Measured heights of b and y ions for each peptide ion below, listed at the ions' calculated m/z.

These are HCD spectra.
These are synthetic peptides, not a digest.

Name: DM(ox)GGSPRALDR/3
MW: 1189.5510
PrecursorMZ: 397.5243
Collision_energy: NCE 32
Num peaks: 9
175.119 36 y1
263.070 3 b2
290.146 5 y2
364.214 17 y6^2
403.230 5 y3
407.730 8 y7^2
436.241 31 y8^2
464.752 100 y9^2
474.267 11 y4

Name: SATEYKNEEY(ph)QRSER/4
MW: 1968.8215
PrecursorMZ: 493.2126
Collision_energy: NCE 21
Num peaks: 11
159.076 9 b2
260.124 1 b3
473.540 2 y10^3
524.216 1 y7^2
527.895 10 y11^3
570.909 8 y12^3
599.244 1 b14^3
604.591 100 y13^3
628.270 6 y14^3
645.759 1 y9^2
791.338 1 y11^2

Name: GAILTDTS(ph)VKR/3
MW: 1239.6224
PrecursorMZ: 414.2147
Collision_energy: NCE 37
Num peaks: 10
129.066 31 b2
175.119 100 y1
242.150 24 b3
303.214 28 y2
393.181 3 y6^2
402.282 34 y3
443.705 7 y7^2
569.281 5 y4
785.355 9 y6
886.403 9 y7

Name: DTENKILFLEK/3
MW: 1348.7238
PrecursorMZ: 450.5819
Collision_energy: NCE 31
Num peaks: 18
147.113 37 y1
217.082 23 b2
268.658 7 y4^2
276.155 50 y2
346.124 5 b3
389.239 53 y3
445.789 7 y7^2
460.167 12 b4
502.811 9 y8^2
536.308 100 y4
567.332 5 y9^2
588.262 19 b5
649.392 74 y5
701.346 39 b6
762.476 29 y6
814.430 5 b7
890.571 8 y7
1004.614 2 y8

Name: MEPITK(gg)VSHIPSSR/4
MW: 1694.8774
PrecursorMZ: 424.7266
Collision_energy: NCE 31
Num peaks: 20
175.119 4 y1
223.622 15 y4^2
261.090 18 b2
262.151 2 y2
280.164 1 y5^2
348.693 4 y6^2
349.183 8 y3
358.143 2 b3
392.209 5 y7^2
441.743 5 y8^2
446.236 100 y4
471.227 1 b4
479.272 8 y12^3
559.320 12 y5
562.812 6 y9^2
613.336 20 y10^2
669.878 6 y11^2
696.379 4 y6
783.411 7 y7
882.479 5 y8

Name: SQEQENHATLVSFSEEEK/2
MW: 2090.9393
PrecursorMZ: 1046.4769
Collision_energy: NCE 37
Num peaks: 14
147.113 98 y1
216.098 100 b2
276.155 84 y2
345.140 74 b3
405.198 48 y3
534.241 65 y4
621.273 68 y5
768.341 42 y6
853.344 61 b7
855.373 89 y7
924.381 77 b8
1025.428 87 b9
1138.512 47 b10
1239.610 53 y11

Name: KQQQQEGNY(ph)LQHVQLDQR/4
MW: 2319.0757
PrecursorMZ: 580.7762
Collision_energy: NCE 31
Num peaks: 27
175.119 9 y1
257.161 10 b2
303.178 100 y2
321.172 8 b5^2
385.219 19 b3
418.204 14 y3
448.241 23 y7^2
498.568 4 y11^3
512.270 13 y8^2
513.278 31 b4
517.575 10 y12^3
531.289 18 y4
568.812 30 y9^2
592.740 5 b9^2
597.272 4 b14^3
641.337 25 b5
659.347 42 y5
690.327 70 y10^2
747.348 30 y11^2
758.416 30 y6
770.379 11 b6
775.859 79 y12^2
827.401 4 b7
831.375 23 b13^2
840.380 13 y13^2
895.474 29 y7
1023.533 10 y8

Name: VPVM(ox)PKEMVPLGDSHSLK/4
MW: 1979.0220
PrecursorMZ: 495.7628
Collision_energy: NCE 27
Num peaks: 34
147.113 4 y1
197.128 10 b2
242.648 1 y4^2
286.164 11 y5^2
296.197 1 b3
318.507 8 y9^3
343.677 1 y6^2
347.229 4 y3
372.188 6 y7^2
399.215 3 b7^2
428.730 1 y8^2
443.232 4 b4
464.735 33 b8^2
477.256 100 y9^2
484.288 3 y4
513.273 13 y14^3
514.269 23 b9^2
526.790 4 y10^2
562.285 3 y15^3
562.796 5 b10^2
571.320 8 y5
595.308 12 y16^3
627.658 47 y17^3
656.832 1 y12^2
686.347 5 y6
705.362 2 b13^2
743.368 46 y7
769.406 9 y14^2
797.423 1 b7
842.923 6 y15^2
856.452 15 y8
928.463 23 b8
953.505 40 y9
1027.531 3 b9